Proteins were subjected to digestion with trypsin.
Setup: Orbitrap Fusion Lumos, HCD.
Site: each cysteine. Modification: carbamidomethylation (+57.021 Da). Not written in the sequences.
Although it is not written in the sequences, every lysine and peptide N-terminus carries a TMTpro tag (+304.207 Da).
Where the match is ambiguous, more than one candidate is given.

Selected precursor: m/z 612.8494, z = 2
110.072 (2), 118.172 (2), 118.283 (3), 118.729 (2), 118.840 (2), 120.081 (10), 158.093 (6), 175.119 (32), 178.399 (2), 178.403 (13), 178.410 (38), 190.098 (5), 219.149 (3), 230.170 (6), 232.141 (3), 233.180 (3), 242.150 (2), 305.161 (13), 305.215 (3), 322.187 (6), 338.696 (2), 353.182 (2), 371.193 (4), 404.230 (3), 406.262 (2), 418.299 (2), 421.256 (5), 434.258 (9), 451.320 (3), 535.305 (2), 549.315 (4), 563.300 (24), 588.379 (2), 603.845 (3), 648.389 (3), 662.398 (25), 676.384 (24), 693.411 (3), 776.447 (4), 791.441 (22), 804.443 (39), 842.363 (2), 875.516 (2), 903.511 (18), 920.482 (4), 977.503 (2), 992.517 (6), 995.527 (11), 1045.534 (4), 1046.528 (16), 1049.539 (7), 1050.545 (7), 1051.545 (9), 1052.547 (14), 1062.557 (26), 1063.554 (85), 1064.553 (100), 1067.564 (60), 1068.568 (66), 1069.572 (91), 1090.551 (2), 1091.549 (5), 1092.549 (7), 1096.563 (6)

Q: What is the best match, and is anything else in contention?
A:
1) EELQVFR, 99%

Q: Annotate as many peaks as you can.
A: 120.081 is imm. F, 158.093 is y1-NH3+, 175.119 is y1+, 305.161 is y2-NH3+, 305.215 is tag ion, 322.187 is y2+, 353.182 is internal-ELQ-H2O, 371.193 is internal-ELQ, 404.230 is y3-NH3+, 406.262 is a1+, 421.256 is y3+, 434.258 is b1+, 535.305 is a2+, 549.315 is y4+, 563.300 is b2+, 603.845 is precursor-H2O++, 648.389 is a3+, 662.398 is y5+, 676.384 is b3+, 776.447 is a4+, 791.441 is y6+, 804.443 is b4+, 875.516 is a5+, 903.511 is b5+

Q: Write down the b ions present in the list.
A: b1, b2, b3, b4 and b5.